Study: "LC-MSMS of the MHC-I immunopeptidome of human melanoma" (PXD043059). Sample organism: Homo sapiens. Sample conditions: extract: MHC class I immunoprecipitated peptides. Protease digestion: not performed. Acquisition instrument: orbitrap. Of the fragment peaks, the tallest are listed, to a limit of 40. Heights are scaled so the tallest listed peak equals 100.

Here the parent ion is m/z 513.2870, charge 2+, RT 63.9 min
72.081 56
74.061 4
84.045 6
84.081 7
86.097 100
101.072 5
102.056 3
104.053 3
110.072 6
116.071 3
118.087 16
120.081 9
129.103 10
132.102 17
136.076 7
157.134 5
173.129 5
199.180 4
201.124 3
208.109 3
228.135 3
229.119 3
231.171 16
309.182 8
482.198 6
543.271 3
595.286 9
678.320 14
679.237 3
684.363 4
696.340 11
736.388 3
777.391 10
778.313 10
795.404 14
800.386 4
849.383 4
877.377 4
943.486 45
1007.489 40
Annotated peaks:
m/z 118.087: y1+
m/z 231.171: y2+
m/z 482.198: b4+
m/z 595.286: b5+
m/z 696.340: b6+
m/z 795.404: b7+
m/z 678.320: b6-H2O+
m/z 777.391: b7-H2O+
m/z 74.061: a1+
m/z 173.129: int TV-CO
m/z 201.124: int TV
m/z 228.135: int NI
m/z 72.081: imm(V)
m/z 84.045: imm(E-H2O)
m/z 86.097: imm(L/I)
m/z 102.056: imm(E)
m/z 110.072: imm(H)
Plausible peptides:
1. TEHNITVLV: 99%
Modified residues: none; Theoretical neutral mass: 1024.5553 Da; Error: +4.0 ppm; Matched intensity: 58%; Backbone bonds with an ion: 5 of 8; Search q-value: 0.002; Observed mass: 1024.559 Da